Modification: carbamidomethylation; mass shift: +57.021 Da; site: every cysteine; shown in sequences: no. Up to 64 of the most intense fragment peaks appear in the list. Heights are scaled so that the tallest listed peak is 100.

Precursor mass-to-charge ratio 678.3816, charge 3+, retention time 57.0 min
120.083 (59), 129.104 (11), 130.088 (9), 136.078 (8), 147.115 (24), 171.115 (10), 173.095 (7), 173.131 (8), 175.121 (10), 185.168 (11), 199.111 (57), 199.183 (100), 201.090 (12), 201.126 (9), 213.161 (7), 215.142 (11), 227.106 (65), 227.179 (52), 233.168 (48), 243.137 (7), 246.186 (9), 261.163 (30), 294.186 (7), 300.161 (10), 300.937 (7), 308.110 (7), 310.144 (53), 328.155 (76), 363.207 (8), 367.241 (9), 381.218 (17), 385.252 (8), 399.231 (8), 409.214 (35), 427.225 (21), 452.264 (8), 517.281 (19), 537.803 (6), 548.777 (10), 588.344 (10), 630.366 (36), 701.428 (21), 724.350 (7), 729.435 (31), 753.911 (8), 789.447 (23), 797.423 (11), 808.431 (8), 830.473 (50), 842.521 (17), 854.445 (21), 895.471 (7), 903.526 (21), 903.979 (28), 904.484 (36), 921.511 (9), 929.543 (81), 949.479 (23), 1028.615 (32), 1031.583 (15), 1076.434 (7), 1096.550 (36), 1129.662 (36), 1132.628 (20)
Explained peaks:
147.115	y1
246.186	y2
537.803	y9²⁺
753.911	y13²⁺
797.423	y14²⁺
854.445	y15²⁺
903.979	y16²⁺
227.179	b2
129.104	y1-H2O
130.088	y1-NH3
895.471	y16-NH3²⁺
199.183	a2
120.083	immonium F
904.484	y16²⁺ iso1
Proposed sequence: LIVNSGFLDNRPGWFAVK
Probability correct: 90%
Formula: C96H145N25O24; Monoisotopic mass: 2032.0894 Da; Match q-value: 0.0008; Precursor neutral mass: 2032.123 Da; Peptide ends: one end was not made by the enzyme

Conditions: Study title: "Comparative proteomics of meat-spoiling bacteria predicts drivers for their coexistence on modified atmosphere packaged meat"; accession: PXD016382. The sample: material: bacterial cells; medium: meat simulation medium; time: exponential growth phase. For digestion, trypsin was used. MS/MS on Q Exactive HF-X, fragmentation by HCD.